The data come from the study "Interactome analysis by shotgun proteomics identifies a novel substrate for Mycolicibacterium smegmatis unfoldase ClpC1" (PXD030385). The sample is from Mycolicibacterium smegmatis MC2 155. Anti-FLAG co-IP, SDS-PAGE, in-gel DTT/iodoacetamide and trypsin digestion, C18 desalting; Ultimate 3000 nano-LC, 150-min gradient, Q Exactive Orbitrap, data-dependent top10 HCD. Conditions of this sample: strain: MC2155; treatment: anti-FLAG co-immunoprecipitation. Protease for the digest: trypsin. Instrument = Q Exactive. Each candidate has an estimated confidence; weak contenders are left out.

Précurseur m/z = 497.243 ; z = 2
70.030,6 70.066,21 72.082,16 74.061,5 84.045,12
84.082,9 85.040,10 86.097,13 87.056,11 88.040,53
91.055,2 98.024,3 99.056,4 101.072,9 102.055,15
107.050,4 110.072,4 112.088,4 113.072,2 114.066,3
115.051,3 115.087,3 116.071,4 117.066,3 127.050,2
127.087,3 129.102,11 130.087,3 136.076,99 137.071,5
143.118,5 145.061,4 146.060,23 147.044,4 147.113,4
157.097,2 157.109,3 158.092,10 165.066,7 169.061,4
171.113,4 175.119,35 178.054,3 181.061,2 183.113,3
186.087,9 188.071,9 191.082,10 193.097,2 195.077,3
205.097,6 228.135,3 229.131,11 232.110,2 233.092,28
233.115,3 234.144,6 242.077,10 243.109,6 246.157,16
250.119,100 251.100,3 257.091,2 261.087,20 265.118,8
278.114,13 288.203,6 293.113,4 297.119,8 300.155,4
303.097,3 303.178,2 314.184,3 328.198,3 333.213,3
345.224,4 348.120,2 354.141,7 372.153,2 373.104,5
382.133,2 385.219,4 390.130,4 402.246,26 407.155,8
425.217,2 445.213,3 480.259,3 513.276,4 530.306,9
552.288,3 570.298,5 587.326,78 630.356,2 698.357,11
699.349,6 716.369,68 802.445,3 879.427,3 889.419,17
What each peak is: 175.119 = y1+, 246.157 = y2+, 345.224 = y3+, 402.246 = y4+, 530.306 = y5+, 587.326 = y6+, 716.369 = y7+, 879.427 = y8+, 278.114 = b2+, 407.155 = b3+, 157.109 = y1-H2O+, 158.092 = y1-NH3+, 229.131 = y2-NH3+, 328.198 = y3-NH3+, 385.219 = y4-NH3+, 513.276 = y5-NH3+, 570.298 = y6-NH3+, 698.357 = y7-H2O+, 699.349 = y7-NH3+, 261.087 = b2-NH3+, 390.130 = b3-NH3+, 87.056 = a1+, 250.119 = a2+, 129.102 = int. GV-CO, 143.118 = int. VA-CO, 157.097 = int. GV, 171.113 = int. VA, 186.087 = int. GQ, 228.135 = int. GVA, 243.109 = int. GQG, 265.118 = int. YE-CO, 293.113 = int. YE, 372.153 = int. EGQG, 72.082 = immonium V, 84.045 = immonium E-H2O, 101.072 = immonium Q, 102.055 = immonium E, 112.088 = immonium R-NH3, 136.076 = immonium Y
ID: NYEGQGVAR (very high)
Chemical formula: C41H64N14O15; Monoisotopic mass: 992.4676 Da; Explained intensity: 63%; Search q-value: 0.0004; Observed mass: 992.471 Da; Order not shown by the fragments: none